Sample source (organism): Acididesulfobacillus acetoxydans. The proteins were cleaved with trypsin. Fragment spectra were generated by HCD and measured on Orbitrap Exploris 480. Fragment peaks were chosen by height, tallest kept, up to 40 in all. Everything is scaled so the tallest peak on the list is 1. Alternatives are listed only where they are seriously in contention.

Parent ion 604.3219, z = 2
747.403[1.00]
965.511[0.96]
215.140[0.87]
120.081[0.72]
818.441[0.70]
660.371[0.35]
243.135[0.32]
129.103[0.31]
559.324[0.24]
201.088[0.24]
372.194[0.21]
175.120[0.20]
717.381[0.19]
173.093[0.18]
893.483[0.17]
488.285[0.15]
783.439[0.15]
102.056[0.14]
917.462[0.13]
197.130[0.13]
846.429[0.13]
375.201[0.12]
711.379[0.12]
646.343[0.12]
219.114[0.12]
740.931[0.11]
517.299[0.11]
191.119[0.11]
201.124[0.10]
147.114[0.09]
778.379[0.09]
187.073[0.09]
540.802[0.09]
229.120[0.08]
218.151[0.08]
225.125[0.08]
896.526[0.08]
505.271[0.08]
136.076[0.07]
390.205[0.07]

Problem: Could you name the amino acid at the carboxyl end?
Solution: Arginine, symbol R.

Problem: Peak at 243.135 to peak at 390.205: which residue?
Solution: gap=147.070; residue=phenylalanine (F); residue mass=147.068

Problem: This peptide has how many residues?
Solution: A total of 11 residues.

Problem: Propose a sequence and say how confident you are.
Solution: EIFASTALAER, 99%

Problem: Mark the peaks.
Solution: 102.06 = a1, 120.08 = imm. F, 173.09 = internal TA, 175.12 = y1, 191.12 = internal FA-CO, 201.09 = internal AE, 215.14 = a2, 219.11 = internal FA, 225.13 = b2-H2O, 243.14 = b2, 372.19 = b3-H2O, 375.20 = y3, 390.21 = b3, 488.29 = y4, 559.32 = y5, 660.37 = y6, 747.40 = y7, 818.44 = y8, 965.51 = y9
Likely also present: ADVLKAQGLAEAEAVEAK, 3+, precursor 605.00. Ions: 147.11 = y1, 187.07 = b2, 218.15 = y2, 517.30 = y5, 646.34 = y6, 717.38 = y7, 783.44 = b8, 846.43 = y8, 896.53 = b9, 917.46 = y9